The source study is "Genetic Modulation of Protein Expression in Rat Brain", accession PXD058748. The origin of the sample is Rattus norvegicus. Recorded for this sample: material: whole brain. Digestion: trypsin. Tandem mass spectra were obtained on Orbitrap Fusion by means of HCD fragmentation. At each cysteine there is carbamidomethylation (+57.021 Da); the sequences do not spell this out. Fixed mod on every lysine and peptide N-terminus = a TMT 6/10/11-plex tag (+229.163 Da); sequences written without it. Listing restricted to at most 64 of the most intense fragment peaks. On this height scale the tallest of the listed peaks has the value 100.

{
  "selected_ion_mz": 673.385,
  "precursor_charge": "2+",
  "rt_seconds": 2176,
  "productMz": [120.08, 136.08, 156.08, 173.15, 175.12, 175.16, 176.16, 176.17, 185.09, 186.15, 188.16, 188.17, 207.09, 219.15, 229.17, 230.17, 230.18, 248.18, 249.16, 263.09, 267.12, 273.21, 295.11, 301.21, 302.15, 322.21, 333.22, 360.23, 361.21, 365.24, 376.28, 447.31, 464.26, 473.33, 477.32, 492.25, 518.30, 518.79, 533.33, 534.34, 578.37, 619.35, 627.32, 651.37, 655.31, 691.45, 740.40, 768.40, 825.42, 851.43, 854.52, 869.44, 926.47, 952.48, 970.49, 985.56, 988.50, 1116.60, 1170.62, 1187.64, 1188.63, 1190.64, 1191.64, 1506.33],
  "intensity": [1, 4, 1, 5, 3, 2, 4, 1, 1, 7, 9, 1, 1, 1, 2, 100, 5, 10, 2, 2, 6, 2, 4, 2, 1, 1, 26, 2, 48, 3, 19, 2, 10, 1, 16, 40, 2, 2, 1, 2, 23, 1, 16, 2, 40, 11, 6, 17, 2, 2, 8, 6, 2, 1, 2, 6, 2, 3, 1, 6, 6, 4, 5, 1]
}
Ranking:
#1 MMYLTTK | 99%
Mods: only the fixed ones
Elemental formula: C55[13C]8H106N10[15N]2O15S2
Intensity explained: 78%
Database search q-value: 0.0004
Organism: Rattus norvegicus
Measured neutral mass: 1344.755 Da
Peak labels: y1 at 376.28, y2 at 477.32, y3 at 578.37, y4 at 691.45, y5 at 854.52, y6 at 985.56, b1 at 361.21, b2 at 492.25, b3 at 655.31, b4 at 768.40, b5 at 869.44, b6 at 970.49, b5-H2O at 851.43, b6-H2O at 952.48, a1 at 333.22, a2 at 464.26, a3 at 627.32, a4 at 740.40, int(MY-CO) at 267.12, int(MY) at 295.11, imm Y at 136.08, whole tag at 230.17